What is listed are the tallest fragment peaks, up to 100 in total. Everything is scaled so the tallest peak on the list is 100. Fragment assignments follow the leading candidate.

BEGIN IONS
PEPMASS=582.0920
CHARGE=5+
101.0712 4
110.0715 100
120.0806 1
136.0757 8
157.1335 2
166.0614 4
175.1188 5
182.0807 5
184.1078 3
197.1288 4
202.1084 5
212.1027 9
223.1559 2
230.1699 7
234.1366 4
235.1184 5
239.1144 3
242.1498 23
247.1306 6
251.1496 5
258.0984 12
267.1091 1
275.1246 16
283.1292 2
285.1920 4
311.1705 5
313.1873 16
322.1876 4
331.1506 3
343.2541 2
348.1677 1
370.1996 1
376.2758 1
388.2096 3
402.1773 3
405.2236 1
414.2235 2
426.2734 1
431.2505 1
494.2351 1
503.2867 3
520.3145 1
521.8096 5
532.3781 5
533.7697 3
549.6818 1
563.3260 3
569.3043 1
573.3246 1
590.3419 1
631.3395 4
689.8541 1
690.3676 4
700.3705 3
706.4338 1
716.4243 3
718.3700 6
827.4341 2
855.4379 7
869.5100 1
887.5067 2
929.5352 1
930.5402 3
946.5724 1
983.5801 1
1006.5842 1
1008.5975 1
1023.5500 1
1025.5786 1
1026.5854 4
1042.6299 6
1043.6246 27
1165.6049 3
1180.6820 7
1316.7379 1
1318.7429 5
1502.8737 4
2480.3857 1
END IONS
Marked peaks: 182.0807: y1 +Y, 283.1292: y2 +T, 343.2541: b1 +(tmt)-L, 503.2867: b2 +C(cam), 631.3395: b3 +Q, 718.3700: b4 +S, 855.4379: b5 +H, 533.7697: b7²⁺ +PN, 1165.6049: b8 +V, 689.8541: b10²⁺ +VN, 402.1773: y3-H2O, 700.3705: b4-H2O, 827.4341: a5, 311.1705: int PNV, 313.1873: int NVV, 426.2734: int VVNL, 494.2351: int NLHE, 101.0712: imm(Q), 110.0715: imm(H), 136.0757: imm(Y), 230.1699: cleaved tag
Interpretation: (tmt)-LC(cam)QSHPNVVNLHEVHHDQLHTY
Posterior probability: 90%
Other possibilities: none
Modifications: a TMT 6/10/11-plex tag on the N-terminus and carbamidomethylation on C2
Calculated mass: 2905.4245 Da
Precursor error: -0.3 ppm
Bonds covered: 10 of 21
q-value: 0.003
Source protein: Ribosomal protein S6 kinase alpha-4 (RPS6KA4, O75676)
Peptide ends: one end was not made by the enzyme

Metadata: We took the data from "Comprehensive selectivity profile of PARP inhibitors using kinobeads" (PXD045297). The biological material was derived from Homo sapiens. Lysate mix (HEK293, K-562, placenta, HepG2) incubated with kinobeads and inhibitor dose series (30 uM start, 5-fold dilution); TMT labelled, no offline fractionation, Orbitrap LC-MS/MS. Sample conditions: material: lysate mix of HEK293, K-562, HepG2 cells and placenta; method: kinobeads pull-down, TMT labelled. Protein cleavage by trypsin.